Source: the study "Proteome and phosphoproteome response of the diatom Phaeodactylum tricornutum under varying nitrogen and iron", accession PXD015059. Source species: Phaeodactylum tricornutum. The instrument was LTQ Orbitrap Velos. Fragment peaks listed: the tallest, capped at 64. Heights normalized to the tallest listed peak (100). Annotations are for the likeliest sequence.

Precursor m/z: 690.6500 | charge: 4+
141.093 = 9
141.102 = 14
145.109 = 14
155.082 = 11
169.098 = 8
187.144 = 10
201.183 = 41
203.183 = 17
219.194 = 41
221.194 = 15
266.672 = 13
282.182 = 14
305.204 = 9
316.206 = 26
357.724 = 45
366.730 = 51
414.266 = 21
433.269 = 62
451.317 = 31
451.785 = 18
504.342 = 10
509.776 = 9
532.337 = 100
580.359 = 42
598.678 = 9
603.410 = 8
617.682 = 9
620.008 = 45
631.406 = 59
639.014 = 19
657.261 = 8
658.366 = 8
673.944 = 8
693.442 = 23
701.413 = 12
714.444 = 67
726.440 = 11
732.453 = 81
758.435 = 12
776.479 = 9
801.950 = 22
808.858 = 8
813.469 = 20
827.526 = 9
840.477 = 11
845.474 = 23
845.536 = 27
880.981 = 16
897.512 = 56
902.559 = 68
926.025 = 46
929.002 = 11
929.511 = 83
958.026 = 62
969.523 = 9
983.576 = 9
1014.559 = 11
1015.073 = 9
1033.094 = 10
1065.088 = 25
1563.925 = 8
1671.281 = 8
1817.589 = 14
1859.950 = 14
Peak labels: y1 +K(+304.21) at 451.32, y2 +E at 580.36, y3 +I at 693.44, y4 +M(+15.99) at 840.48, y5 +E at 969.52, y6(2+) +K(+304.21) at 701.41, y7(2+) +N at 758.44, y8(2+) +S at 801.95, y9(2+) +S at 845.47, y10(2+) +A at 880.98, y11(2+) +P at 929.51, y11(3+) at 620.01, y12(2+) +G at 958.03, y12(3+) at 639.01, y13(2+) +L at 1014.56, y14(2+) +T at 1065.09, b1 +(+304.21)-Q at 433.27, b2 +V at 532.34, b3 +V at 631.41, b4 +T at 732.45, b5 +L at 845.54, b6 +G at 902.56, y4-64 at 776.48, y7-64(2+) at 726.44, y9-64(2+) at 813.47, y11-64(2+) at 897.51, y12-64(2+) at 926.03, y14-64(2+) at 1033.09, b4-18 at 714.44, b5-18 at 827.53, a2 at 504.34, a3 at 603.41, int(PA-28) at 141.10, int(GP) at 155.08, int(PA) at 169.10, y13(2+) iso1 at 1015.07
Top candidate: (+304.21)-QVVTLGPASSNK(+304.21)EM(+15.99)IEK(+304.21), 99%
Modified residues: an iTRAQ 8-plex tag on the N-terminus, an iTRAQ 8-plex tag on K12, oxidation on M14 and an iTRAQ 8-plex tag on K17 | Bond coverage: 16 of 16 | Residues whose order the peaks leave open: none